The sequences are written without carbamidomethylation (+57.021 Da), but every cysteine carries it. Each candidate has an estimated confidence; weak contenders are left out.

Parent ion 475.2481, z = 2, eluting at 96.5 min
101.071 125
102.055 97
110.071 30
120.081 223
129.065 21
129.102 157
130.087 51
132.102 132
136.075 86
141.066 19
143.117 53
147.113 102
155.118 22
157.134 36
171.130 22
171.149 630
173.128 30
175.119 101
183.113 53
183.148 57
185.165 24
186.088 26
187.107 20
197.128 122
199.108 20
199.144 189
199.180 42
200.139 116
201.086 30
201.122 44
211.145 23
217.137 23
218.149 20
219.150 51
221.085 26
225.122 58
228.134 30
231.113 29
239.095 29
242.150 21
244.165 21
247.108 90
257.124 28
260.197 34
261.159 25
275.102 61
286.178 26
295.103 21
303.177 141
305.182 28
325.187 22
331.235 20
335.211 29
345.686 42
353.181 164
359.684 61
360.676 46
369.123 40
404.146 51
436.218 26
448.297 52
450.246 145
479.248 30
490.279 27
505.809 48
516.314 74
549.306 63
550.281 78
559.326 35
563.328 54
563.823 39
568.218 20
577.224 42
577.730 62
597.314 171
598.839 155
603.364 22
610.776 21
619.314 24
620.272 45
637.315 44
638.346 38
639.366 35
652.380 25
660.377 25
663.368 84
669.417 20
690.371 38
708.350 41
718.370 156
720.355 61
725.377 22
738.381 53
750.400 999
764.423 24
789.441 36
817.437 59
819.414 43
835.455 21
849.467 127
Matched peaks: imm Q (101.071), imm F (120.081), y1 (175.119), a2 (197.128), b2 (225.122), y3 (303.177), a3 (325.187), b3 (353.181), y4 (450.246), y5 (597.314), y6-NH3 (708.350), y6 (725.377)
Proposed sequence: [Gln->pyro-Glu]-QIQFFGAR (confident, 99%)
Calculated mass: 948.4818 Da
Precursor mass error: -0.1 ppm
Explained intensity: 19%
Bonds covered: 5 of 7
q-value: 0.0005
Measured neutral mass: 948.482 Da
Residues whose order the peaks leave open: Q1-I2, G6-A7

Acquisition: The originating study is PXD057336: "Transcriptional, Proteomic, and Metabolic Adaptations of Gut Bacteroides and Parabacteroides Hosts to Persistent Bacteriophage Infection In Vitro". The protein sample was treated with trypsin for digestion. Run on Orbitrap Exploris 480, fragmented with HCD.